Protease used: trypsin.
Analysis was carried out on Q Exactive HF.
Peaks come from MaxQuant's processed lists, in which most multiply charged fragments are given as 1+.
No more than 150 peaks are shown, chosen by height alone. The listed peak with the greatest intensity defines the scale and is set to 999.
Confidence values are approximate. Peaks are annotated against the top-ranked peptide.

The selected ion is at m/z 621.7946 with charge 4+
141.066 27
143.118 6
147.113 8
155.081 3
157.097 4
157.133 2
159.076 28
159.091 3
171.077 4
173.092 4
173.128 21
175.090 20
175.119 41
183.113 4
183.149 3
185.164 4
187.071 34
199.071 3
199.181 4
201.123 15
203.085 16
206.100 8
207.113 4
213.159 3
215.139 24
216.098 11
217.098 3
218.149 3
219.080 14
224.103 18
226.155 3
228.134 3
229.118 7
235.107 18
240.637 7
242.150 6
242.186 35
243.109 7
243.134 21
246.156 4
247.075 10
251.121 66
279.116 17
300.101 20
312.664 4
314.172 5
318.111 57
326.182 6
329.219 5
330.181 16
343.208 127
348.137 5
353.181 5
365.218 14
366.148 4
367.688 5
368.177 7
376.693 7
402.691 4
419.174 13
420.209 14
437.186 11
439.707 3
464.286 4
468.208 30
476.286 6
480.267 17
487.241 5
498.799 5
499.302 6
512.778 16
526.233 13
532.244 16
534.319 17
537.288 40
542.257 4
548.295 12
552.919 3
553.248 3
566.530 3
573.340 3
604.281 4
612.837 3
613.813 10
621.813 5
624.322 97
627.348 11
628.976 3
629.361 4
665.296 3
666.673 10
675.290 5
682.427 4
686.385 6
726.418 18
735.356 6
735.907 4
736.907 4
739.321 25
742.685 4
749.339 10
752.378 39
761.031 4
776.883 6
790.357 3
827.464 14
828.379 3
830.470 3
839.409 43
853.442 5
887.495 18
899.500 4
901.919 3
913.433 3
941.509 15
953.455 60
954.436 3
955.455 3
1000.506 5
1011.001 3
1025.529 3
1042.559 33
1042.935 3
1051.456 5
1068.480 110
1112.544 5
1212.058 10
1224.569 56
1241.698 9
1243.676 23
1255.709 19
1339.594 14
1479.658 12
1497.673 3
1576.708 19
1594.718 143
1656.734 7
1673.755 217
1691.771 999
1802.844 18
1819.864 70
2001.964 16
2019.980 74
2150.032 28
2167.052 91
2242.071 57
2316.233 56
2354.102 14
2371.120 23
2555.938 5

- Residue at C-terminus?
  Arginine, written R.

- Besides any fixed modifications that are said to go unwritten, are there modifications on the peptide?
  No, there is none to report.

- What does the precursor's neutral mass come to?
  That works out to 2483.149 Da: (m/z − 1.00728) × 4.

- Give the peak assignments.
  y17 = 1691.771; y17-H2O = 1673.755; y16 = 1594.718; y3 = 343.208; y10 = 1068.480; y6 = 624.322; y21 = 2167.052; y20 = 2019.980; y18 = 1819.864; MF-CO internal = 251.121; y9 = 953.455; b3 = 318.111; y12 = 1224.569; y8 = 839.409; y1 = 175.119; y5 = 537.288; y7 = 752.378; LK internal = 242.186; b2 = 187.071; PPGTD internal = 468.208; y21-NH3 = 2150.032; a2 = 159.076; SL-CO internal = 173.128; b3-H2O = 300.101; y16-H2O = 1576.708; y18-NH3 = 1802.844; FS internal = 235.107; y4 = 480.267; MF internal = 279.116; y20-H2O = 2001.964; y16³⁺ = 532.244; SL internal = 201.123; DM-CO internal = 219.080; y13 = 1339.594; y8²⁺ = 420.209; y10-NH3²⁺ = 526.233; y15-H2O = 1479.658; SQ internal = 216.098; DM internal = 247.075; y15²⁺ = 749.339; y4²⁺ = 240.637; y7-NH3²⁺ = 368.177; y7²⁺ = 376.693; FSLK internal = 476.286; y3-NH3 = 326.182; y7-NH3 = 735.356; MFS-H2O internal = 348.137; y10-NH3 = 1051.456; SLK internal = 329.219; PPGT internal = 353.181; y7-H2O²⁺ = 367.688; MFS internal = 366.148; SL-H2O internal = 183.113; FS-CO internal = 207.113; GV internal = 157.097; y6²⁺ = 312.664; y12-NH3²⁺ = 604.281; y2 = 246.156; y15 = 1497.673; b6 = 665.296; KP internal = 226.155; PG internal = 155.081; FS-H2O internal = 217.098; y18-NH3²⁺ = 901.919

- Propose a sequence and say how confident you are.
  ADMFSLKPPGTDGVDNSQSGHPAR (confidence 99%)

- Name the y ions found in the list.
  y1, y2, y3, y4, y5, y6, y7, y8, y9, y10, y12, y13, y15, y16, y17, y18, y20 and y21.